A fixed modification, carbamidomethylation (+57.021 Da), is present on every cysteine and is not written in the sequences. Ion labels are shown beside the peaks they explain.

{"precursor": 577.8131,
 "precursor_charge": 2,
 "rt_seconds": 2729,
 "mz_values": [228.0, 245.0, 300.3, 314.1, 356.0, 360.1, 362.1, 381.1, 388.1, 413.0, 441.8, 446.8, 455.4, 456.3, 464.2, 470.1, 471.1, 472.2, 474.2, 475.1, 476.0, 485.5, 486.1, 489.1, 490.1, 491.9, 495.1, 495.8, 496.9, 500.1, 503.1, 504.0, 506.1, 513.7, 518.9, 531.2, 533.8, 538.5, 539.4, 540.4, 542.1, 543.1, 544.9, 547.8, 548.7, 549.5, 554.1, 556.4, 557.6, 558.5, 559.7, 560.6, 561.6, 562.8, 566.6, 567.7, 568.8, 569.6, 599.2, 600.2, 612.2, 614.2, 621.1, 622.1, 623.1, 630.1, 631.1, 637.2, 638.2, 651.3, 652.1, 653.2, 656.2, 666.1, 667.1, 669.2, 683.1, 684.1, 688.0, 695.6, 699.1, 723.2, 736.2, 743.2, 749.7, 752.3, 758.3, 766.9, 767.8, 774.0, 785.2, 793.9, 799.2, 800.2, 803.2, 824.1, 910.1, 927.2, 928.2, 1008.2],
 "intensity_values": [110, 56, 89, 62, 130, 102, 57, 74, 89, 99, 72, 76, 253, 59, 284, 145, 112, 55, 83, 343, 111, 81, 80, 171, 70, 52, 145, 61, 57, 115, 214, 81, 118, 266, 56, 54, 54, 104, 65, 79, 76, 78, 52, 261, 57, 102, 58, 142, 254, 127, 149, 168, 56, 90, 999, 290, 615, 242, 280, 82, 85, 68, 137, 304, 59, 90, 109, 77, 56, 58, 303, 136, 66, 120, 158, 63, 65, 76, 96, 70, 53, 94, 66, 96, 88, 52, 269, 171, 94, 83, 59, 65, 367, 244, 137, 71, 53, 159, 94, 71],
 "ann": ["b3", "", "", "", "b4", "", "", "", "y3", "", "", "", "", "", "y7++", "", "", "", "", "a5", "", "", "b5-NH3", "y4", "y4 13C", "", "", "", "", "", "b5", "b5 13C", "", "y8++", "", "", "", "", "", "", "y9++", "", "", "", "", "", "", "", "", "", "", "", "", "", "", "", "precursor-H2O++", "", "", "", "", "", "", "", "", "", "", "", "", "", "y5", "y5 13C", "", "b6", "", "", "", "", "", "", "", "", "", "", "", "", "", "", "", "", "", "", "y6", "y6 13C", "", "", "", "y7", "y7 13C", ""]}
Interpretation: AGVQFYTQLK, about even; or AGVQFYTQIK, about even
Precursor neutral mass: 1153.612 Da

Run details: Digestion of the proteins employed trypsin. Peptides were fragmented with CID. The fragment scans are low resolution (about ±0.5 m/z).